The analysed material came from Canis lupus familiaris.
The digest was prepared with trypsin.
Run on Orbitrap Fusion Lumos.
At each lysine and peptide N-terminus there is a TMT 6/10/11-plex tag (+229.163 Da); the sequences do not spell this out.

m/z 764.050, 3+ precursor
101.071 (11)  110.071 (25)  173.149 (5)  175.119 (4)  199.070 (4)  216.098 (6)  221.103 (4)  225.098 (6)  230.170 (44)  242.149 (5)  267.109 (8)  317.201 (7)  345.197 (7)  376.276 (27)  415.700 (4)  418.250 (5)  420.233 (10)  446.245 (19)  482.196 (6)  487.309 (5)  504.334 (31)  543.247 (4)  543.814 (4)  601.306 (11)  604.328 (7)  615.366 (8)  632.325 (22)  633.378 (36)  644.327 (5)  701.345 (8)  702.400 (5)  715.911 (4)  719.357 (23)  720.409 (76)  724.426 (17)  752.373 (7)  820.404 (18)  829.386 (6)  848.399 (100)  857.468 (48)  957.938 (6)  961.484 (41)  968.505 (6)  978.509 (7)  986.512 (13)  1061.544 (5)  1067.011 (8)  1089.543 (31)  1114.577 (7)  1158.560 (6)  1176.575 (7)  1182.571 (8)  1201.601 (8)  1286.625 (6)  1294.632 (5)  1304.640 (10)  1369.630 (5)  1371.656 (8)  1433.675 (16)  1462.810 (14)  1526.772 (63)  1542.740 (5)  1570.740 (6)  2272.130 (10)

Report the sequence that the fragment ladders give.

Charge 3+ and m/z 764.050 put the neutral mass of the precursor at 2289.128 Da.

y series, read from the C-terminus, beginning at water plus a proton (19.018):
y1 376.276: +357.258 = K(+229.16)
y2 504.334: +128.058 = Q
y3 633.378: +129.044 = E
y4 720.409: +87.031 = S
y5 857.468: +137.059 = H
y6 986.512: +129.044 = E
y7 1114.577: +128.065 = Q
y8 1201.601: +87.024 = S
Mass difference, last y ion to MH+: 1088.53 = residues not identified by this step

b-ion ladder, read starting at the N-terminus, from a single proton (1.007):
b1 317.201: +316.194 = S with the terminal +229.16
b2 446.245: +129.044 = E
b3 632.325: +186.080 = W
b4 719.357: +87.032 = S
b5 848.399: +129.042 = E
b6 961.484: +113.085 = L/I
b7 1089.543: +128.059 = Q
b8 1176.575: +87.032 = S
b9 1304.640: +128.065 = Q
b10 1433.675: +129.035 = E
b11 1570.740: +137.065 = H

Match: SEWSELQSQEHSEQK, calculated mass 2289.128 Da. The steps do not tell L from I, so the letters chosen there are not shown by the ladders.

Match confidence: high
What each peak is: 848.40 = b5, 720.41 = y4, 857.47 = y5, 230.17 = tag ion, 961.48 = b6, 633.38 = y3, 1089.54 = b7, 504.33 = y2, 376.28 = y1, 110.07 = H immonium, 719.36 = b4, 632.33 = b3, 446.25 = b2, 820.40 = a5, 1433.68 = b10, 986.51 = y6, 601.31 = y8²⁺, 101.07 = Q immonium, 1304.64 = b9, 420.23 = y5-H2O²⁺, 615.37 = y3-H2O, 1201.60 = y8, 701.35 = b4-H2O, 267.11 = internal EH, 1114.58 = y7, 317.20 = b1, 1176.58 = b8, 604.33 = a3, 829.39 = b12²⁺, 1158.56 = b8-H2O, 957.94 = b14²⁺, 968.51 = y6-H2O, 1286.63 = b9-H2O, 216.10 = internal QS, 225.10 = internal HS, 1570.74 = b11, 242.15 = internal LQ, 702.40 = y4-H2O, 418.25 = a2, 1061.54 = a7, 487.31 = y2-NH3, 1542.74 = a11